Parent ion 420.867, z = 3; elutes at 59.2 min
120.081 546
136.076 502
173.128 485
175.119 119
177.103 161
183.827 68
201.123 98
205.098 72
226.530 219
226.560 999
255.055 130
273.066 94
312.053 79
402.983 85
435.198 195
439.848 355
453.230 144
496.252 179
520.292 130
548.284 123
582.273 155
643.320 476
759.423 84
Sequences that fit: {"YRDLMEFMR": "confident, 99%"}
PTMs: none
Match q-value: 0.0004
Residues the ladder does not order: Y1-D3, F7-M8
Annotated peaks: 175.12: y1; 453.23: y3; 582.27: y4; 435.20: b3; 548.28: b4; 520.29: a4; 120.08: imm F; 136.08: imm Y

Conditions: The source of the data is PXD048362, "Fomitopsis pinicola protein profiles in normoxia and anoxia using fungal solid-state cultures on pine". This sample is of Fomitopsis pinicola origin. Digestion of the proteins employed trypsin. For these measurements the instrument was Orbitrap Exploris 480.